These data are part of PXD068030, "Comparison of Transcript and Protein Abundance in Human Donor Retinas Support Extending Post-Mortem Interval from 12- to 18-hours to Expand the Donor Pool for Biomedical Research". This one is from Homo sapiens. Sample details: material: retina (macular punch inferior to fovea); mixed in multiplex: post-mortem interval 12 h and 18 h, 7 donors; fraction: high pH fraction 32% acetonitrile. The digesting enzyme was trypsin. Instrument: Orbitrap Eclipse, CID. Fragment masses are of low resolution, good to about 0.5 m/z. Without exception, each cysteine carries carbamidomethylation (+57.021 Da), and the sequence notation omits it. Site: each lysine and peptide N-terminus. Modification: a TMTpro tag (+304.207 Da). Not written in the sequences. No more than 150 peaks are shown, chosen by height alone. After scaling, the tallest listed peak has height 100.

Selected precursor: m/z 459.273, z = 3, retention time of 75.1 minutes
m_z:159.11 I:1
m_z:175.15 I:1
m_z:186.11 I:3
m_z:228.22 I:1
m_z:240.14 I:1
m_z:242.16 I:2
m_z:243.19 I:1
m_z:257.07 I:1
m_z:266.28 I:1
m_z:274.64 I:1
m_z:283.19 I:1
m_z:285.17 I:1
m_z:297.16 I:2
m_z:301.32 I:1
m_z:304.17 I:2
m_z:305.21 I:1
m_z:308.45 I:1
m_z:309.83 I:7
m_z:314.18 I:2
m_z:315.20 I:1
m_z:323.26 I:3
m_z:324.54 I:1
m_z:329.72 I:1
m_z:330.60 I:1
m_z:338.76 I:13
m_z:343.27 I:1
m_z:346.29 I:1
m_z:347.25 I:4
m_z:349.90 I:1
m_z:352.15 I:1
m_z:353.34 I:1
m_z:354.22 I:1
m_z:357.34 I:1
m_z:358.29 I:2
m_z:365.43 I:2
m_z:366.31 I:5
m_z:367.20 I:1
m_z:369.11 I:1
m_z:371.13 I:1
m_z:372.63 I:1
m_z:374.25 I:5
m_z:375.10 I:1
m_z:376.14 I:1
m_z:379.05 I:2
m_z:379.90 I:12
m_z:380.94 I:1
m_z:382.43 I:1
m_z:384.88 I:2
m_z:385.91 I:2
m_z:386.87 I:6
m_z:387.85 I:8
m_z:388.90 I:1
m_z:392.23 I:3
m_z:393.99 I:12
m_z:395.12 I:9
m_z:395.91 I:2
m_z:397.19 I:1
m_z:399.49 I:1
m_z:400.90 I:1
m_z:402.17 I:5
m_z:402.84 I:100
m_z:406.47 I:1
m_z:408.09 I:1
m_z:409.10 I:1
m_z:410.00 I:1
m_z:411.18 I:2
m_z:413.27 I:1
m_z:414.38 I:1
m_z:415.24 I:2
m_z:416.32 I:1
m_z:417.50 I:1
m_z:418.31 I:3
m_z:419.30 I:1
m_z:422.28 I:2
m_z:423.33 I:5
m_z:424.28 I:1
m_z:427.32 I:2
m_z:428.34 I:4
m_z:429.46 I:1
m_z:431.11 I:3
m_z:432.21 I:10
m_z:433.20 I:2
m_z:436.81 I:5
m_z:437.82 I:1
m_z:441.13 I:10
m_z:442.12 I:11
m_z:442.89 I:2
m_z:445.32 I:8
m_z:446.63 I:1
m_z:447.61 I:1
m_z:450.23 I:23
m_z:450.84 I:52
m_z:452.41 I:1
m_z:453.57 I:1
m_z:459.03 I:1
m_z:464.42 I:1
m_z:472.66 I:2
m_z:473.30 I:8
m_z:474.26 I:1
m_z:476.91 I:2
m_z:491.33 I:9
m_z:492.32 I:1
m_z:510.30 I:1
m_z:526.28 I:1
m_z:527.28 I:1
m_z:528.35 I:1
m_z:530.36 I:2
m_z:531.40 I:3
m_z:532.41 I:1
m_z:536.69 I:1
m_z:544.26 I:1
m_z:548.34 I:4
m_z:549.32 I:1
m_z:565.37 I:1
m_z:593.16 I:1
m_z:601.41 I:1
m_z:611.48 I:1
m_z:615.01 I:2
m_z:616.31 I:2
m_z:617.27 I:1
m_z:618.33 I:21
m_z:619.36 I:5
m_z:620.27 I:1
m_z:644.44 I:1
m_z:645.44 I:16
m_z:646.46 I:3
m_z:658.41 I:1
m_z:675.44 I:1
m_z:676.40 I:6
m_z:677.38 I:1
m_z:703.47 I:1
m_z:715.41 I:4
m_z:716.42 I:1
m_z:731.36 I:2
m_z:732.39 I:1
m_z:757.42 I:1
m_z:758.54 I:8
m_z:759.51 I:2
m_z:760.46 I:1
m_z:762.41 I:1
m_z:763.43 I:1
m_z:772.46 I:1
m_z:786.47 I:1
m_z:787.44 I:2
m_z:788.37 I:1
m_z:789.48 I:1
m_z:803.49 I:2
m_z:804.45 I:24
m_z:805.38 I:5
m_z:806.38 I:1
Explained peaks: 304.17 (y2 +ER) | 432.21 (y3 +Q) | 618.33 (y4 +W) | 309.83 (y4^2) | 731.36 (y5 +I) | 366.31 (y5^2) | 423.33 (y6^2 +N) | 418.31 (b1 +L) | 531.40 (b2 +L) | 645.44 (b3 +N) | 758.54 (b4 +I) | 379.90 (b4^2) | 419.30 (b1+i) | 433.20 (y3+i) | 532.41 (b2+i) | 619.36 (y4+i) | 646.46 (b3+i) | 732.39 (y5+i) | 759.51 (b4+i)
Best hit: LLNIWQER [0.90]
Modified residues: only the fixed ones
Elemental formula: C57[13C]7H103N15[15N]2O16
Theoretical neutral mass: 1374.7944 Da
Cleavages seen: 6 of 7
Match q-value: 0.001
Source protein: Regulation of nuclear pre-mRNA domain-containing protein 1B (RPRD1B, Q9NQG5)
Protein positions: 107-114
Taxon: Homo sapiens
Observed mass: 1374.797 Da